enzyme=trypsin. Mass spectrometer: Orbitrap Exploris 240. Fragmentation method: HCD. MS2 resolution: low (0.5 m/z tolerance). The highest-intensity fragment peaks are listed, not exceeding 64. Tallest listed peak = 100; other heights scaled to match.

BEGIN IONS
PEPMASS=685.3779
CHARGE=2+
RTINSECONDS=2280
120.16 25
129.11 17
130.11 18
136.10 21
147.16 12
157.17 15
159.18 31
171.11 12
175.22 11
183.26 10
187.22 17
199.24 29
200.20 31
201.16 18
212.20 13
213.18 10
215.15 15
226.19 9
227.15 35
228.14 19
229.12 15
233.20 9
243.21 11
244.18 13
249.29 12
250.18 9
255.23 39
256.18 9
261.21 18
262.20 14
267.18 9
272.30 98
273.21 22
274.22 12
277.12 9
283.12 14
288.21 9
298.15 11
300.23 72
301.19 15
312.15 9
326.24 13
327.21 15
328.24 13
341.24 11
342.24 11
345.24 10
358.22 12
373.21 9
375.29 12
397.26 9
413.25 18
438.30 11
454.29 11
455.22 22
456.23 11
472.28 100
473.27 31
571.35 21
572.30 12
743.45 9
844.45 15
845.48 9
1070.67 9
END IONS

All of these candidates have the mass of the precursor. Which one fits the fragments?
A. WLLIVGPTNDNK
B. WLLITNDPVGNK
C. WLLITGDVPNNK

C, namely WLLITGDVPNNK. b and y ions matched in the spectrum: 7 for A, 7 for B and 10 for C.

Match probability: 99%
Peak identities: y1 +K = 147.16, y2 +N = 261.21, y3 +N = 375.29, y4 +P = 472.28, y5 +V = 571.35, y7 +GD = 743.45, y8 +T = 844.45, y10 +LI = 1070.67, b2 +WL = 300.23, b3 +L = 413.25, y1-18 = 129.11, y1-17 = 130.11, y2-18 = 243.21, y2-17 = 244.18, y3-17 = 358.22, y4-18 = 454.29, y4-17 = 455.22, a2 = 272.30, y4 13C = 473.27, y8 13C = 845.48